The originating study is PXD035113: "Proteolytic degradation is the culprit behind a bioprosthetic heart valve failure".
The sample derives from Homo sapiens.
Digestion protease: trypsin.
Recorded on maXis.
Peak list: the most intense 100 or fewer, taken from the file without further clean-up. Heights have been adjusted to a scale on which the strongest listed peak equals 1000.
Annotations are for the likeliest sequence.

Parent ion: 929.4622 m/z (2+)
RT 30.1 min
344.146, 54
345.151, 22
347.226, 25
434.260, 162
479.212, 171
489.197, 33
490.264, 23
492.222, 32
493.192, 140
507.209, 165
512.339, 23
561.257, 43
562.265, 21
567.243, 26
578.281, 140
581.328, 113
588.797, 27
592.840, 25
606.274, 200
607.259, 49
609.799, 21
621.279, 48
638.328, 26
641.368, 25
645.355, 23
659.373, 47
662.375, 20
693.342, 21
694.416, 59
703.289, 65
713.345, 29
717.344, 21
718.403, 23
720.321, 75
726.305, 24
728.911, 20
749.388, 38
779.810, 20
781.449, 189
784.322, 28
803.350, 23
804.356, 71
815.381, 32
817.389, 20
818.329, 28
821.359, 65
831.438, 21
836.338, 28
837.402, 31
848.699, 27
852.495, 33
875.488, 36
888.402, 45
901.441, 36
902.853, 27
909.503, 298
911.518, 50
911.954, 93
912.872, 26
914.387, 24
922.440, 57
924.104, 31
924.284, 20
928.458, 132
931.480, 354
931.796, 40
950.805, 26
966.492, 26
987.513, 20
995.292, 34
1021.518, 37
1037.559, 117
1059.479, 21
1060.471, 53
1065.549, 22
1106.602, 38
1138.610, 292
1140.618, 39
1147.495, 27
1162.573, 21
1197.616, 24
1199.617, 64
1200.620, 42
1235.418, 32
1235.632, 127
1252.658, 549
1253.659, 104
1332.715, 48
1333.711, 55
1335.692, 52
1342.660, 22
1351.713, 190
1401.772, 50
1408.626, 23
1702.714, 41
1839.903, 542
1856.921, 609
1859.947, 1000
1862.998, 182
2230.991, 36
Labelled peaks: y3 +VTK at 347.226; y4 +S at 434.260; y5 +F at 581.328; y6 +L at 694.416; y7 +S at 781.449; y8 +A at 852.495; y9 +G at 909.503; y10 +Q at 1037.559; y11 +T at 1138.610; y12 +N at 1252.658; y13 +V at 1351.713; b3 +LDD at 344.146; b4 +Y at 507.209; b5 +V at 606.274; b6 +N at 720.321; b7 +T at 821.359; y12-17 at 1235.632; y13-18 at 1333.711; y14-17(2+) at 749.388; b4-18 at 489.197; b6-17 at 703.289; b7-18 at 803.350; b7-17 at 804.356; b10-18 at 1059.479; b10-17 at 1060.471; b11-17 at 1147.495; a4 at 479.212; a5 at 578.281; int(DDYV) at 493.192; b3 isotope at 345.151; y12 isotope at 1253.659
ID: LDDYVNTQGASLFSVTK 0.99
Chemical formula: C82H128N20O29
Mass error: -3.1 ppm
Matched intensity: 43%
Bond coverage: 12 of 16
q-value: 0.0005
Organism: Homo sapiens
Precursor neutral mass: 1856.910 Da
Peptide ends: one end was not made by the enzyme
Order not fixed by the main ion series: L1-D3, V15-K17